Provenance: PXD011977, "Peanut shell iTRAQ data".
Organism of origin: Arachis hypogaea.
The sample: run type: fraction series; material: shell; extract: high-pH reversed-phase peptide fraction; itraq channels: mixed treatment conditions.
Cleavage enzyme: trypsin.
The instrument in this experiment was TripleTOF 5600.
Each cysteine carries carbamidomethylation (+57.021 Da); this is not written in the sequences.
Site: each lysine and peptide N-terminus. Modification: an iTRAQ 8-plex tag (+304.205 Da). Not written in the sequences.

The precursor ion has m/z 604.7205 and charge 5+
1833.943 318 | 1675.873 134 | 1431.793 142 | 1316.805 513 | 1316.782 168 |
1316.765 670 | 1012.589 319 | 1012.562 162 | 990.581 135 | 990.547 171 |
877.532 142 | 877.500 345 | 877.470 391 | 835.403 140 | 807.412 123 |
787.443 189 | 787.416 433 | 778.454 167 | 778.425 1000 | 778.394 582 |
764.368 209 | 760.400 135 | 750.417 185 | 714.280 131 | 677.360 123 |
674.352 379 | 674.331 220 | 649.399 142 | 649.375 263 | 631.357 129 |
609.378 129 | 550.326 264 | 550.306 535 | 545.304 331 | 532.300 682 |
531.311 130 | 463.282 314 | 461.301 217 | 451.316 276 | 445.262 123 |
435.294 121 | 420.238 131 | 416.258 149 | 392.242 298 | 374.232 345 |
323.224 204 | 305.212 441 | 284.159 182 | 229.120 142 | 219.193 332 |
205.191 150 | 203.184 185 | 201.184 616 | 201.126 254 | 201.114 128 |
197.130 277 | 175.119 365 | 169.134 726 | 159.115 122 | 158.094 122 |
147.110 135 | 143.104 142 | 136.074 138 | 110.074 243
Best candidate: SASVEVIPVSAEDDPKIEEQLR
Posterior probability: 99%
Elemental formula: C117[13C]14H219N33[15N]2O45 | Precursor error: -22.3 ppm | Explained intensity: 40% | Bond coverage: 16 of 21 | Neutral mass: 3018.566 Da
Ion assignments:
1833.943 318 [y13+] | 1675.873 134 [y11+] | 1431.793 142 [y9+] | 1316.805 513 [none] | 1316.782 168 [y8+] |
1316.765 670 [none] | 1012.589 319 [none] | 1012.562 162 [none] | 990.581 135 [b7+] | 990.547 171 [none] |
877.532 142 [none] | 877.500 345 [b6+] | 877.470 391 [none] | 835.403 140 [none] | 807.412 123 [none] |
787.443 189 [y6+] | 787.416 433 [none] | 778.454 167 [none] | 778.425 1000 [b5+] | 778.394 582 [none] |
764.368 209 [none] | 760.400 135 [b5-H2O+] | 750.417 185 [none] | 714.280 131 [none] | 677.360 123 [y15+++] |
674.352 379 [y5+] | 674.331 220 [none] | 649.399 142 [none] | 649.375 263 [b4+] | 631.357 129 [none] |
609.378 129 [none] | 550.326 264 [none] | 550.306 535 [b3+] | 545.304 331 [y4+] | 532.300 682 [b3-H2O+] |
531.311 130 [none] | 463.282 314 [b2+] | 461.301 217 [none] | 451.316 276 [none] | 445.262 123 [none] |
435.294 121 [a2+] | 420.238 131 [none] | 416.258 149 [y3+] | 392.242 298 [b1+] | 374.232 345 [none] |
323.224 204 [none] | 305.212 441 [whole tag] | 284.159 182 [internal PVS] | 229.120 142 [none] | 219.193 332 [none] |
205.191 150 [none] | 203.184 185 [none] | 201.184 616 [none] | 201.126 254 [none] | 201.114 128 [none] |
197.130 277 [none] | 175.119 365 [y1+] | 169.134 726 [none] | 159.115 122 [none] | 158.094 122 [y1-NH3+] |
147.110 135 [none] | 143.104 142 [none] | 136.074 138 [none] | 110.074 243 [none]